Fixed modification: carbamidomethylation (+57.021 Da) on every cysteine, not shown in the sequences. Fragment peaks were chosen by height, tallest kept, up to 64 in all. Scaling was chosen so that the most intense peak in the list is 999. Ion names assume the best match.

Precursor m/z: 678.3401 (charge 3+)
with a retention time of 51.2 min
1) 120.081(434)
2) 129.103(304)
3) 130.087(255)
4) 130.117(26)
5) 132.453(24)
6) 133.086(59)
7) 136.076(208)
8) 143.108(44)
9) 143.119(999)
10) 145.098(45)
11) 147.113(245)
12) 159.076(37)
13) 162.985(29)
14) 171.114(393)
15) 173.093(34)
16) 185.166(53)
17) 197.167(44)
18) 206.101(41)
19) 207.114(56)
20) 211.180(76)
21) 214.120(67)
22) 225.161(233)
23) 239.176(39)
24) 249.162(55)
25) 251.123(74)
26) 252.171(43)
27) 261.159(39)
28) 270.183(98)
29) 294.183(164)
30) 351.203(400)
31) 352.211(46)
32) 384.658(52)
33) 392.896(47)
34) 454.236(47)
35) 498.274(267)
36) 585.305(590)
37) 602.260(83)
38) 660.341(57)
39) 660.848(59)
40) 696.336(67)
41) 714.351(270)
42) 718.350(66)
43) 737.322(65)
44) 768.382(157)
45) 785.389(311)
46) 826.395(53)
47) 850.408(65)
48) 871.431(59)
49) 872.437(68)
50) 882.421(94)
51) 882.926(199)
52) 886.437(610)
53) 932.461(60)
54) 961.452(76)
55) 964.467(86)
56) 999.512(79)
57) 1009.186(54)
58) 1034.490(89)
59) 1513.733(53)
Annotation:
147.113,y_1
294.183,y_2
351.203,y_3
498.274,y_4
585.305,y_5
714.351,y_6
785.389,y_7
886.437,y_8
999.512,y_9
882.421,y_15²⁺
171.114,b_2
270.183,b_3
871.431,b_8
1034.490,b_9
660.341,b_12²⁺
768.382,b_14²⁺
129.103,y_1-H2O
130.087,y_1-NH3
696.336,y_6-H2O
252.171,b_3-H2O
143.119,a_2
145.098,int(TA-CO)
173.093,int(TA)
214.120,int(VN)
120.081,imm(F)
136.076,imm(Y)
660.848,b_12²⁺ M+1
882.926,y_15²⁺ M+1
Peptide call: GLVNDTDRYLTAESFGFK
Conf.: high, 99%
Close rivals: none found
Molecular formula: C91H137N23O30
Calculated mass: 2031.9902 Da
Error: +4.1 ppm
Protein: Fascin-2 (FSCN2, O14926)
Organism: Homo sapiens
Observed mass: 2031.998 Da
Stretches of unproven order: G1-L2, N4-R8

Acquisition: The origin of the sample is Homo sapiens. The technique used to fragment the peptides was HCD.